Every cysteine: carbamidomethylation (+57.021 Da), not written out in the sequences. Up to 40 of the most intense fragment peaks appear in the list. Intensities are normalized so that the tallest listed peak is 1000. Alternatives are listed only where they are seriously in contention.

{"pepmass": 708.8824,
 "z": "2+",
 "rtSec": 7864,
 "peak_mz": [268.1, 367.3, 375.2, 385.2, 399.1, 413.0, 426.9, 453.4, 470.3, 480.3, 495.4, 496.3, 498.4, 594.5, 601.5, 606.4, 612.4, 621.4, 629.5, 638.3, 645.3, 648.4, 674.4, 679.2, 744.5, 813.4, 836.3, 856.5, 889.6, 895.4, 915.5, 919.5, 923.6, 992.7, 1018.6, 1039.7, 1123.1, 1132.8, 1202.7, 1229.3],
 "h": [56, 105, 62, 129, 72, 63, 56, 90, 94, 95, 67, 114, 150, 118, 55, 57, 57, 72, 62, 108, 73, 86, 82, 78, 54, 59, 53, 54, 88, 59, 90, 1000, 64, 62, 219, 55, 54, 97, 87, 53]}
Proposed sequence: ITAIVPYYAYSR
Confidence in the match: 0.90
Modifications: none | Elemental formula: C68H101N15O18 | Monoisotopic mass: 1415.7449 Da | Precursor error: +3.8 ppm | Protein's organism: Leishmania donovani | Neutral mass: 1415.750 Da | Order taken from the database: I1-T2, A3-I4, P6-Y8, Y10-R12
Annotated peaks: 496.3 is y4, 919.5 is y7, 1018.6 is y8, 1202.7 is y10, 498.4 is b5, 992.7 is b9, 268.1 is b3-H2O, 480.3 is b5-H2O, 470.3 is a5

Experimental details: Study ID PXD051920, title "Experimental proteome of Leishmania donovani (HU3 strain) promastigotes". Sample from Leishmania donovani. Experimental condition: strain: HU3; material: promastigote cells; time: mid-logarithmic growth phase; medium: RPMI with 10% fetal bovine serum and hemin. Digestion was done with trypsin. Instrument used: LTQ Orbitrap Velos. Fragment tolerance: 0.5 m/z.